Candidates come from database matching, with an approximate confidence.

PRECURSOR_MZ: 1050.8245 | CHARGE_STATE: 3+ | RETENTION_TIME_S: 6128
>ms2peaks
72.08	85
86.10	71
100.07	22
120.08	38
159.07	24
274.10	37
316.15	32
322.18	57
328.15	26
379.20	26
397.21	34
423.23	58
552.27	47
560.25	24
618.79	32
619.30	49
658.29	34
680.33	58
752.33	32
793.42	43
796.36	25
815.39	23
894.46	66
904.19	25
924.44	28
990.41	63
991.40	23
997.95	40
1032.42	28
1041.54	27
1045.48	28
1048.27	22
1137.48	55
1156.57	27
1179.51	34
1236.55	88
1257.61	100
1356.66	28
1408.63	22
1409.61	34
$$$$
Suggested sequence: [-17.0265]-QEDGPEHTIFVGDLSADVTDFTLQETFR (secure, 99%)
Chemical formula: C139H204N34O50 | Theoretical neutral mass: 3149.4466 Da | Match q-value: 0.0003 | Protein: Polyadenylate-binding protein RBP45 (L484_017833, W9QQ20) | Measured neutral mass: 3149.452 Da | Residues the ladder does not order: Q1-I9, G12-L14, S15-D17, F27-R28
What each peak is:
Imm-V	72.08
Imm-L/I	86.10
Imm-F	120.08
internal SA	159.07
internal SAD	274.10
internal DLS	316.15
y2	322.18
y6++	397.21
y3	423.23
y4	552.27
y5	680.33
y6	793.42
y14++	815.39
y7	894.46
b9	990.41
b19++	997.95
y8	1041.54
b10	1137.48
y9	1156.57
b22++	1179.51
b11	1236.55
y10	1257.61
y11	1356.66

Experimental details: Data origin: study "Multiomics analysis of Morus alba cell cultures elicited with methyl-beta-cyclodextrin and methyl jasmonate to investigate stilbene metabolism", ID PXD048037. Sampled organism(s): Morus alba. Sample details: material: suspension culture cells; extract: total protein, phenol extraction, tryptic digest. Digestion: trypsin. The spectra come from 6550 iFunnel Q-TOF LC/MS, and fragmentation was by CID.